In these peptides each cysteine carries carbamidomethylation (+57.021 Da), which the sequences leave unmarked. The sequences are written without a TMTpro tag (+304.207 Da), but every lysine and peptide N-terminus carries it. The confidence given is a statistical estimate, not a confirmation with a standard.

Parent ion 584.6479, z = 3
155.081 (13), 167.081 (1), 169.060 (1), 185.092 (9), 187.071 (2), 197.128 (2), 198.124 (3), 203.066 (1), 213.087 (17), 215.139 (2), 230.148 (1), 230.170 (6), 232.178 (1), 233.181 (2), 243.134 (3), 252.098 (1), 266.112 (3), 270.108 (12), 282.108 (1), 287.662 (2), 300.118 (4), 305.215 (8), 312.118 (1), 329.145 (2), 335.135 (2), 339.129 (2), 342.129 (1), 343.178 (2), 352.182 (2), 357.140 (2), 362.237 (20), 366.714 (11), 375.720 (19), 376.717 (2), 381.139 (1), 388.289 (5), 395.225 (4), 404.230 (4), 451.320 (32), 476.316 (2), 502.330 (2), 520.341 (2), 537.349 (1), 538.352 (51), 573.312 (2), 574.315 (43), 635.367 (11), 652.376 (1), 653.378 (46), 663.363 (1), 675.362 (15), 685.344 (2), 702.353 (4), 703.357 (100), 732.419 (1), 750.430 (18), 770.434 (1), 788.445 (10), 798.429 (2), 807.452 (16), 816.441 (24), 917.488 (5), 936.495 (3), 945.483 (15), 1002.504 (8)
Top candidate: GPDELEGPDSK, probability 99%
Modified residues: only the fixed ones | Error: -0.9 ppm | Intensity explained: 91% | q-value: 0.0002 | Order not fixed by the main ion series: P2-D3
Peak annotations: 155.08 (internal-GP), 169.06 (internal-EG-H2O), 185.09 (internal-PD-CO), 187.07 (internal-EG), 203.07 (internal-DS), 213.09 (internal-PD), 215.14 (internal-EL-CO), 243.13 (internal-EL), 270.11 (internal-GPD), 282.11 (internal-PDS-H2O), 300.12 (internal-PDS), 305.22 (cleaved tag), 342.13 (internal-PDE), 357.14 (internal-GPDS), 362.24 (b1), 366.71 (y4-H2O++), 375.72 (y4++), 395.23 (y5-H2O++), 404.23 (y5++), 451.32 (y1), 520.34 (y2-H2O), 538.35 (y2), 574.32 (b3), 635.37 (y3-H2O), 653.38 (y3), 675.36 (a4), 685.34 (b4-H2O), 703.36 (b4), 732.42 (y4-H2O), 750.43 (y4), 788.45 (a5), 798.43 (b5-H2O), 807.45 (y5), 816.44 (b5), 917.49 (a6), 936.50 (y6), 945.48 (b6), 1002.50 (b7)

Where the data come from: Sample from Homo sapiens. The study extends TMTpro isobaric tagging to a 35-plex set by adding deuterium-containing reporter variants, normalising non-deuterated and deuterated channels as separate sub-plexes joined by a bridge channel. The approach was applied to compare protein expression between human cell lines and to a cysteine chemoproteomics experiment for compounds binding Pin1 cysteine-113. The peptides result from digestion with trypsin. The data were collected using HCD fragmentation.